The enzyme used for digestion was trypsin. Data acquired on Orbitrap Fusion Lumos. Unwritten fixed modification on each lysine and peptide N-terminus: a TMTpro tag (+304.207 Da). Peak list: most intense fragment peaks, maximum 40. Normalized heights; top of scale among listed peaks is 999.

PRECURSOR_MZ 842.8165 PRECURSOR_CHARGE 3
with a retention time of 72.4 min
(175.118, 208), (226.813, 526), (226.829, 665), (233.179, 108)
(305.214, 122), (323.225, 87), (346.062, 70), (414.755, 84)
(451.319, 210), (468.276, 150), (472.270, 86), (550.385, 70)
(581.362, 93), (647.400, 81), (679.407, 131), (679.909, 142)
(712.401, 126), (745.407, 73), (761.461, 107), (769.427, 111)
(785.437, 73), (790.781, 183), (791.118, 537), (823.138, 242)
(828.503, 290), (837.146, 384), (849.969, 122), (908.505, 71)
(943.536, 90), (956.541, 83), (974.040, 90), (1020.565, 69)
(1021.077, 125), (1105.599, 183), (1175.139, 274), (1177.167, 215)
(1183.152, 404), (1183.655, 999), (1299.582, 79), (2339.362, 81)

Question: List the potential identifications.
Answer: YLMGVGKPEDLVEGVRR (high)

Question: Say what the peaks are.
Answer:
175.118	y1
828.503	y7
414.755	y7²⁺
943.536	y8
472.270	y8²⁺
468.276	b1
581.362	b2
712.401	b3
769.427	b4
679.407	b7²⁺
849.969	b10²⁺
1020.565	b13²⁺
1021.077	y16-H2O²⁺
837.146	p-NH3³⁺
305.214	tag ion
679.909	b7²⁺ M+1

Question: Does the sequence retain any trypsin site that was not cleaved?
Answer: 1 found, after R16.

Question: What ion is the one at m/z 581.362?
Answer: That's b2 at m/z 581.362, in other words the first 2 residues (YL), charge 1+.

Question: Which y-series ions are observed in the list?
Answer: y1, y7 and y8.